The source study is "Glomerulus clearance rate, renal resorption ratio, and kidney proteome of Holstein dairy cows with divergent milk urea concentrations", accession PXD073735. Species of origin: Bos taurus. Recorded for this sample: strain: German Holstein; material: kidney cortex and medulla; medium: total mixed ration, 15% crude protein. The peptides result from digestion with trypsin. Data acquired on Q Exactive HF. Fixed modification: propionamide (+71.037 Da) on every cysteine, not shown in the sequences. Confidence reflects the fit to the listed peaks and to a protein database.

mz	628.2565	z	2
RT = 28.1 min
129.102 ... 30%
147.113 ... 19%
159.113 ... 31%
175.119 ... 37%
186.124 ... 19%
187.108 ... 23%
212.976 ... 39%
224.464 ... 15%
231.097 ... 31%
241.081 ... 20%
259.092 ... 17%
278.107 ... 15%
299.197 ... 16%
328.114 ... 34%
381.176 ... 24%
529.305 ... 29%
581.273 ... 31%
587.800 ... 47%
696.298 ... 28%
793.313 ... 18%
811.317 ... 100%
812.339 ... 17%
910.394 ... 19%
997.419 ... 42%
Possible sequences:
- EESVDDTW(+31.99)SR: fairly high, 85%
PTMs: dioxidation on W8
Elemental formula: C50H74N14O24
Calculated mass: 1254.5000 Da
Intensity explained: 62%
Backbone bonds with an ion: 6 of 9
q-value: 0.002
Protein match: Aminopeptidase (ENPEP, F1MEM5)
Location: 266-275
Ions assigned: {"811.317": "y6", "997.419": "y8", "175.119": "y1", "328.114": "b3-H2O", "231.097": "a2", "159.113": "int. SV-CO", "581.273": "y4", "696.298": "y5", "187.108": "int. SV", "241.081": "b2-H2O", "910.394": "y7", "793.313": "y6-H2O", "259.092": "b2"}